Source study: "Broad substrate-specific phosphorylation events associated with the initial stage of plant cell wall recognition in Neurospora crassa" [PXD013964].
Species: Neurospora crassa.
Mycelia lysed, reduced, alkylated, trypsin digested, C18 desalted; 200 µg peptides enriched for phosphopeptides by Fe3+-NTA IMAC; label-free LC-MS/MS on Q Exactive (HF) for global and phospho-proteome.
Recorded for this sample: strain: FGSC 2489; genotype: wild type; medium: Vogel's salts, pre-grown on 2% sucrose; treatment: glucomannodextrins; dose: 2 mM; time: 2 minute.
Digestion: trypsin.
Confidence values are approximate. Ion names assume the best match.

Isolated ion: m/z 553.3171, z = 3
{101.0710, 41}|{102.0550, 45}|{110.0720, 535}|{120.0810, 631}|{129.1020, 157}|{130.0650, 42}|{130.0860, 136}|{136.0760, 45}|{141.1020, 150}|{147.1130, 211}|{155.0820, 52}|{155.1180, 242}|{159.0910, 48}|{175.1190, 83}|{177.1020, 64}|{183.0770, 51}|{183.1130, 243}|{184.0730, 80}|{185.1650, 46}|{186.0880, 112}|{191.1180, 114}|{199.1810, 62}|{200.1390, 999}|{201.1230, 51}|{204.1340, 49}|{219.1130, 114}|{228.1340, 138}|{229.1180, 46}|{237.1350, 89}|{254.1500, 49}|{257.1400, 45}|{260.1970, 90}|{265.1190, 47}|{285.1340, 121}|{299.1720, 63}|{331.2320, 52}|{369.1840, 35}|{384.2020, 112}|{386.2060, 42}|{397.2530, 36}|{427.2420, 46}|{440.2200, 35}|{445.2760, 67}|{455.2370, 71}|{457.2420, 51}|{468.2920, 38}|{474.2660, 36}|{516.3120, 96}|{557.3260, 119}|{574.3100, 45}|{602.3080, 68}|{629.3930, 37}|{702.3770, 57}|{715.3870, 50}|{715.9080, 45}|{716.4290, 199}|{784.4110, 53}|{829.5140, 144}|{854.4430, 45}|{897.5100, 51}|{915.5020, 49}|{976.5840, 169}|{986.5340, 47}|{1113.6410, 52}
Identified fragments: 147.1130 (y1+ +K), 260.1970 (y2+ +I), 331.2320 (y3+ +A), 445.2760 (y4+ +N), 516.3120 (y5+ +A), 629.3930 (y6+ +I), 716.4290 (y7+ +S), 829.5140 (y8+ +L), 976.5840 (y9+ +F), 1113.6410 (y10+ +H), 557.3260 (y10++), 715.9080 (y13++ +AFV), 228.1340 (b2+ +NI), 299.1720 (b3+ +A), 129.1020 (y1-H2O+), 130.0860 (y1-NH3+), 200.1390 (a2+), 183.1130 (LS-H2O internal), 186.0880 (AN internal), 191.1180 (AF-CO internal), 201.1230 (LS internal), 219.1130 (AF internal), 237.1350 (VH internal), 257.1400 (HF-CO internal), 285.1340 (HF internal), 384.2020 (FVH internal), 386.2060 (SIAN internal), 455.2370 (AFVH internal), 110.0720 (H immonium), 120.0810 (F immonium)
Candidates, best first:
  NIAFVHFLSIANAIK | confident
Explained intensity: 72%
Bond coverage: 12 of 14
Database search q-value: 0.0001
Protein: Differentiation regulator (NCU06459, Q7RYW0)
Position in protein: 329-343
Neutral mass: 1656.929 Da